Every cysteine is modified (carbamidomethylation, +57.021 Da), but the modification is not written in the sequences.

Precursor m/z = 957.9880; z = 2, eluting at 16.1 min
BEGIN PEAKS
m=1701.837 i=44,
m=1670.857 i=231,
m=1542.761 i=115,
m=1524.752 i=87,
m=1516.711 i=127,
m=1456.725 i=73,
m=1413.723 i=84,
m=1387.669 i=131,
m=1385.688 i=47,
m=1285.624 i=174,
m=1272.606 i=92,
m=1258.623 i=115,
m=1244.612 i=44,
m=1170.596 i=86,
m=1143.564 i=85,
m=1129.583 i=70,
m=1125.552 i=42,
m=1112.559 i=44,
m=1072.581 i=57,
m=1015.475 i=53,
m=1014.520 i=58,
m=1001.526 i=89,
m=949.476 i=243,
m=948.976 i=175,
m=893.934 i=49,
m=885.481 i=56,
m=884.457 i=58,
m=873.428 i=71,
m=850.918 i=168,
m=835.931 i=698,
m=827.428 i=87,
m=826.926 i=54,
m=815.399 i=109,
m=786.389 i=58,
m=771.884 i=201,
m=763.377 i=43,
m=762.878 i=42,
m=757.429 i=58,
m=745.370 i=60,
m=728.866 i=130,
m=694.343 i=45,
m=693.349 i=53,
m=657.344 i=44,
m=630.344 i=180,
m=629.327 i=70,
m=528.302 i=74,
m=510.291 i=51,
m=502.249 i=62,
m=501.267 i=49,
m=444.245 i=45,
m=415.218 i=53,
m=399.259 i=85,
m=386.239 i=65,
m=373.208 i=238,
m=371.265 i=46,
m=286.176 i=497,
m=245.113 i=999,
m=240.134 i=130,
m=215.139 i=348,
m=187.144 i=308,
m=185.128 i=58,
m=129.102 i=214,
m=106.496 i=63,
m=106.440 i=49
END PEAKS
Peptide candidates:
1. TLALEEEQKQDKEKPE (99%)
Calculated mass: 1913.9582 Da
Error: +1.7 ppm
Matched intensity: 81%
Backbone bonds with an ion: 14 of 15
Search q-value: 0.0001
Taxon: Homo sapiens
Observed mass: 1913.961 Da
Residues the ladder does not order: T1-L2
Fragment ions: 245.11 [y2] | 373.21 [y3] | 502.25 [y4] | 630.34 [y5] | 745.37 [y6] | 873.43 [y7] | 1001.53 [y8] | 501.27 [y8^2+] | 1129.58 [y9] | 1258.62 [y10] | 1387.67 [y11] | 694.34 [y11^2+] | 1516.71 [y12] | 815.40 [y13^2+] | 850.92 [y14^2+] | 215.14 [b2] | 286.18 [b3] | 399.26 [b4] | 528.30 [b5] | 657.34 [b6] | 786.39 [b7] | 1170.60 [b10] | 1285.62 [b11] | 1413.72 [b12] | 1542.76 [b13] | 771.88 [b13^2+] | 1670.86 [b14] | 835.93 [b14^2+] | 884.46 [b15^2+] | 1112.56 [y9-NH3] | 510.29 [b5-H2O] | 1524.75 [b13-H2O] | 762.88 [b13-H2O^2+] | 763.38 [b13-NH3^2+] | 826.93 [b14-H2O^2+] | 187.14 [a2] | 371.27 [a4] | 948.98 [p-H2O^2+] | 949.48 [p-NH3^2+] | 185.13 [int. LA] | 386.24 [int. KEK] | 827.43 [b14-H2O^2+ isotope]

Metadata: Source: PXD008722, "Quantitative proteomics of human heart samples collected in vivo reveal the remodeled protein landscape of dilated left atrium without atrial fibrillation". In terms of species, the sample is from Homo sapiens. Sample conditions: material: right atrium biopsy; clinical group: mitral valve regurgitation; fraction: 5. For digestion, trypsin was used. Instrument: Q Exactive; fragmentation: HCD.